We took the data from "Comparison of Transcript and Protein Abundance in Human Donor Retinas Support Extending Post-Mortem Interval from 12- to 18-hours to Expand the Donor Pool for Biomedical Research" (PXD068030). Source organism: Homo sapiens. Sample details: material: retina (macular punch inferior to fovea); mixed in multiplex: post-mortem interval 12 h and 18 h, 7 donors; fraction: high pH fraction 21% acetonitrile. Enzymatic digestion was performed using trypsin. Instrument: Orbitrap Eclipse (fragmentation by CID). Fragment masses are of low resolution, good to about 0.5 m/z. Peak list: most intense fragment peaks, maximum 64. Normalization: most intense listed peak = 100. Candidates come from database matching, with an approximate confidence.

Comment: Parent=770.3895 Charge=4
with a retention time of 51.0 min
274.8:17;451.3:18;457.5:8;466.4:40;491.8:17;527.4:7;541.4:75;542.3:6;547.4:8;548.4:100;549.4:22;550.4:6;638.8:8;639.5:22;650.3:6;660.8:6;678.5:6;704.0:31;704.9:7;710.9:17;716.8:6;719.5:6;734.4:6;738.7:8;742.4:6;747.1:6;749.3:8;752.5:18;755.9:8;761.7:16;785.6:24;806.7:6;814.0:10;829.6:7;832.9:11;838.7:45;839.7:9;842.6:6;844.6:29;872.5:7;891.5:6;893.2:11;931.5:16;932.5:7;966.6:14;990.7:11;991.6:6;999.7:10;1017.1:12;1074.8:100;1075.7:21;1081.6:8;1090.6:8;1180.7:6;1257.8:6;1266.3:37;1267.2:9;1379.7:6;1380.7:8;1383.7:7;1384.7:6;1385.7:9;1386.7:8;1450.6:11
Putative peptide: [TMTpro]-HISPDQVPVEYGGTM[Oxidation]TDPDGNPK[TMTpro], probability 0.99
Molecular formula: C121[13C]14H210N30[15N]4O45S
Calculated mass: 3077.5261 Da
Precursor error: +0.9 ppm
Explained intensity: 62%
Bonds covered: 14 of 22
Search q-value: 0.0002
Protein: SEC14-like protein 2 (SEC14L2, O76054)
Residues: 231-253
Precursor neutral mass: 3077.529 Da
Order not fixed by the main ion series: H1-Q6, P8-V9, P18-D19, G20-N21
Annotation:
ion	m/z
b17²⁺	1074.8
y2	548.4
b7²⁺	541.4
y6²⁺	466.4
b21²⁺	1266.3
b10²⁺	704.0
b11²⁺	785.6
y2 iso1	549.4
b9²⁺	639.5
y1	451.3
b6²⁺	491.8
y2²⁺	274.8
y6	931.5
b15²⁺	966.6
b16²⁺	1017.1
y16-H2O²⁺	990.7
b14²⁺	893.2
y16²⁺	999.7
b12²⁺	814.0
b7	1081.6
y6 iso1	932.5
a2	527.4
b19²⁺	1180.7
b13²⁺	842.6
y4	719.5